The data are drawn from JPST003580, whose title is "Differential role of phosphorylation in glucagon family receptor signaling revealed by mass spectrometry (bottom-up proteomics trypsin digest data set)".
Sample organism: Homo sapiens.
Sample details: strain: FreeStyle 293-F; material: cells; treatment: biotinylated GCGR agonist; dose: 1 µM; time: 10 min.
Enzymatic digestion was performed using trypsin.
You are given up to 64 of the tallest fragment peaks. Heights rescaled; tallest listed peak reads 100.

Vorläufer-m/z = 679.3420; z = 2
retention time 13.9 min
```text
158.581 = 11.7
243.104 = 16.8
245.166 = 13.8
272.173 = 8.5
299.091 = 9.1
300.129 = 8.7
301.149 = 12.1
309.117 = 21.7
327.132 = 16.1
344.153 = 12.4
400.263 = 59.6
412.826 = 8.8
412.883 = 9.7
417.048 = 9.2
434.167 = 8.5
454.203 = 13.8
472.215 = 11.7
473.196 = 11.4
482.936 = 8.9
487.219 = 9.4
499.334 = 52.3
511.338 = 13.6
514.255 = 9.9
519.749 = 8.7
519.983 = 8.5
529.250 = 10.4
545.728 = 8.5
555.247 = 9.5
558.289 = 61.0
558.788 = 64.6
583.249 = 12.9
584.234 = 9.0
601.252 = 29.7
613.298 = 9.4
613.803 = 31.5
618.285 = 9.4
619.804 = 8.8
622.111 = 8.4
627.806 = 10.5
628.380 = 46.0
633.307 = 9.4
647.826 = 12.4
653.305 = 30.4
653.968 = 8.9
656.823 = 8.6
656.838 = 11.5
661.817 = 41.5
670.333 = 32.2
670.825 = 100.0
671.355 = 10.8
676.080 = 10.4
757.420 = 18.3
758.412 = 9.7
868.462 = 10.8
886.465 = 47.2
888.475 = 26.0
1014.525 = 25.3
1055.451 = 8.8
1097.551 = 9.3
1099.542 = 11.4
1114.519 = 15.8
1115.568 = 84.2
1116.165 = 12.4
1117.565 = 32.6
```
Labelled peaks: 243.104 = b2; 327.132 = b3-NH3; 344.153 = b3; 400.263 = y3; 454.203 = b4-H2O; 472.215 = b4; 499.334 = y4; 558.289 = y9^2; 558.788 = y9^2 isotope; 583.249 = b5-H2O; 584.234 = b5-NH3; 601.252 = b5; 613.803 = y10-NH3^2; 628.380 = y5; 670.333 = precursor-H2O^2; 670.825 = precursor-NH3^2; 757.420 = y6; 868.462 = y7-H2O; 886.465 = y7; 1014.525 = y8; 1097.551 = y9-H2O; 1114.519 = b9; 1115.568 = y9
Candidate sequences:
#1 (cam)-GQTQEEEVRPK (70%)